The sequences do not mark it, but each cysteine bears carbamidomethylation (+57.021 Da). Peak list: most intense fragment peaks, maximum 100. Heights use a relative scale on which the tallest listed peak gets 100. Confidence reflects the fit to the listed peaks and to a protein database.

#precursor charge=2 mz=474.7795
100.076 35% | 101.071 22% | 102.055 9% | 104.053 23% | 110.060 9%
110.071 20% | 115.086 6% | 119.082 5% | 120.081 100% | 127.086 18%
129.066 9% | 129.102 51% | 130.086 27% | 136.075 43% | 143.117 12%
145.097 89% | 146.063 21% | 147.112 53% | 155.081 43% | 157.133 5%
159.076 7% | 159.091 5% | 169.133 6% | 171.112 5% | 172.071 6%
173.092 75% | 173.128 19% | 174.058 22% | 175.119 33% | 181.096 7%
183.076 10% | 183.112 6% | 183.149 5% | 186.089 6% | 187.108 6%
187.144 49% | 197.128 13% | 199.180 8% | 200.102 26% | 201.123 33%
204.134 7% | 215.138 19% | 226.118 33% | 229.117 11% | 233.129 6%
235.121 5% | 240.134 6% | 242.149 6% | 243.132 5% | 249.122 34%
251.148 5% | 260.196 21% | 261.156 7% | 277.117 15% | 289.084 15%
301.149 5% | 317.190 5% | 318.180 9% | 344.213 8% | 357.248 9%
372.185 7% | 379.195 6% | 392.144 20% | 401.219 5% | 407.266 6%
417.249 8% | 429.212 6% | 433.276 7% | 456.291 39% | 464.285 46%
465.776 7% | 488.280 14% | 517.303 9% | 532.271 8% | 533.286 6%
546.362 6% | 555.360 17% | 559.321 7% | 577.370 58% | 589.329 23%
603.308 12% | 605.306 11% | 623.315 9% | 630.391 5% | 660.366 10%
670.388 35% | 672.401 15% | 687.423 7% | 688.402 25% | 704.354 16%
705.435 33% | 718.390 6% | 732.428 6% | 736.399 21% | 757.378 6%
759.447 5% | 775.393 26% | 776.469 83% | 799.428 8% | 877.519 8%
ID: ATAQIGFIK (confidence 99%)
Modified residues: none
Elemental formula: C44H73N11O12
Calculated monoisotopic mass: 947.5440 Da
Explained intensity: 44%
Organism: Homo sapiens
Measured neutral mass: 947.544 Da
Identified fragments: 147.112 y1; 260.196 y2; 407.266 y3; 464.285 y4; 577.370 y5; 705.435 y6; 776.469 y7; 877.519 y8; 173.092 b2; 372.185 b4; 129.102 y1-H2O; 130.086 y1-NH3; 688.402 y6-NH3; 759.447 y7-NH3; 155.081 b2-H2O; 226.118 b3-H2O; 145.097 a2; 465.776 precursor-H2O²⁺; 301.149 internal TAQ; 318.180 internal IGF; 101.071 immonium Q; 120.081 immonium F

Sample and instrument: The biological material was derived from Homo sapiens. Sample conditions: material: primary fallopian tube epithelial cells. Enzymatic digestion was performed using trypsin. Frag. method: HCD.